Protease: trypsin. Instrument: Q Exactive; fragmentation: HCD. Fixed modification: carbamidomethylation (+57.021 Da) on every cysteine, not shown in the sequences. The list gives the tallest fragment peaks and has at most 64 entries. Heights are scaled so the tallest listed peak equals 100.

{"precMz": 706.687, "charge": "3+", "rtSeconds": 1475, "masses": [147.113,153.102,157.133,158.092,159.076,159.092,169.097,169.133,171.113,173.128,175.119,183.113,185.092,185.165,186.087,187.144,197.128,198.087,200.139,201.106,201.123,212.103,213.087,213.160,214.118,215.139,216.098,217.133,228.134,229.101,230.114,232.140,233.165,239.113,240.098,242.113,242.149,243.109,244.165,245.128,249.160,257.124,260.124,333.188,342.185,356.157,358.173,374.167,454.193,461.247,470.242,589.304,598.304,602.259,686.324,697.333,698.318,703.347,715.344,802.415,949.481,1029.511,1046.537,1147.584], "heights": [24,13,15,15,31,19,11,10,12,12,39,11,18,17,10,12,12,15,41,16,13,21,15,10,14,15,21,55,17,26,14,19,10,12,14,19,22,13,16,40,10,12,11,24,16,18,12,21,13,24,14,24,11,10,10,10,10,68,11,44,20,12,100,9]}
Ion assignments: {"y9": 1046.537, "y6": 703.347, "int. PF-CO": 217.133, "y7": 802.415, "int. PF": 245.128, "y1": 175.119, "b2": 159.076, "int. PM": 229.101, "y3": 333.188, "y5": 589.304, "y4": 461.247, "int. LQ": 242.149, "int. NP": 212.103, "b4": 374.167, "int. TN": 216.098, "y8": 949.481, "y2": 232.140, "b3-H2O": 242.113, "b4-H2O": 356.157, "int. PM-CO": 201.106, "int. PML": 342.185, "int. TN-H2O": 198.087, "y1-NH3": 158.092, "int. QT": 230.114, "int. PMLQ": 470.242, "int. VN": 214.118, "int. NQ": 243.109, "b5-NH3": 454.193, "int. QQ": 257.124, "y9-NH3": 1029.511, "int. QQT": 358.173, "b7": 715.344, "b3": 260.124, "int. PMLQQ": 598.304, "b7-NH3": 698.318, "b6": 602.259, "b7-H2O": 697.333, "y6-NH3": 686.324, "y10": 1147.584}
Top hit: TGTNPMLQQTPFVNQQTGR
How sure: 0.99
Next best: none
Elemental formula: C89H144N28O30S | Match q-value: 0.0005 | Residues whose order the peaks leave open: T1-G2, P5-M6